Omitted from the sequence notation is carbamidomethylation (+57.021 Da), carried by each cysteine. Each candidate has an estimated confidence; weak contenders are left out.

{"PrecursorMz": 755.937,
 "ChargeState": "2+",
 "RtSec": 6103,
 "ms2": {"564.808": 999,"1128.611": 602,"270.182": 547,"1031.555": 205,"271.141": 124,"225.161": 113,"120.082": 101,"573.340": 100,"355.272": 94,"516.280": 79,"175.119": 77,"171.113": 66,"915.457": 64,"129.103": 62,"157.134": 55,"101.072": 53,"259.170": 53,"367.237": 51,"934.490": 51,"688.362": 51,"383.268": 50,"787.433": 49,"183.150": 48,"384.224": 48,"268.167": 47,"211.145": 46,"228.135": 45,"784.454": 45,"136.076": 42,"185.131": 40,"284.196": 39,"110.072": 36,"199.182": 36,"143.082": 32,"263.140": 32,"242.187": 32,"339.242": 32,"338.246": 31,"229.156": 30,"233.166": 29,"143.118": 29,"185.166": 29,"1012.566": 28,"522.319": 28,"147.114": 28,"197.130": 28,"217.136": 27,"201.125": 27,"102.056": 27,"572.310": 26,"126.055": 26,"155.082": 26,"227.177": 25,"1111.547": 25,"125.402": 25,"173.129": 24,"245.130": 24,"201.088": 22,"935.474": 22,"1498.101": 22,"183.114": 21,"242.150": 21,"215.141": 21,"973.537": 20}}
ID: LGVLPPFVDAVVER
Estimated confidence: 99%
Runners-up: none
PTMs: none | Calculated monoisotopic mass: 1509.8555 Da | Protein: Fe2OG dioxygenase domain-containing protein (Mp_5g06530, A0AAF6BFL5) | Position in protein: 181-194 | Protein's organism: Marchantia polymorpha | Neutral mass: 1509.859 Da
Identified fragments: 102.056 (imm(E)), 120.082 (imm(F)), 143.118 (a2), 171.113 (b2), 175.119 (y1), 183.150 (int(LP-CO)), 211.145 (int(LP)), 217.136 (int(PF-CO)), 242.187 (a3), 245.130 (int(PF)), 270.182 (b3), 355.272 (a4), 367.237 (int(GVLP)), 383.268 (b4), 516.280 (y9++), 564.808 (y10++), 573.340 (y5), 688.362 (y6), 787.433 (y7), 1031.555 (y9), 1128.611 (y10)

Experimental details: The origin of the sample is Marchantia polymorpha. The study sets up miniTurbo-based proximity biotin labelling in the liverwort Marchantia polymorpha, using the plasma membrane SNARE proteins MpSYP12A and MpSYP13B as baits. Streptavidin pulldowns are compared with a Myc co-immunoprecipitation approach to identify candidate interactors of each SNARE. The protease here was trypsin. The fragmentation method was HCD, and the measurements were made on Q Exactive.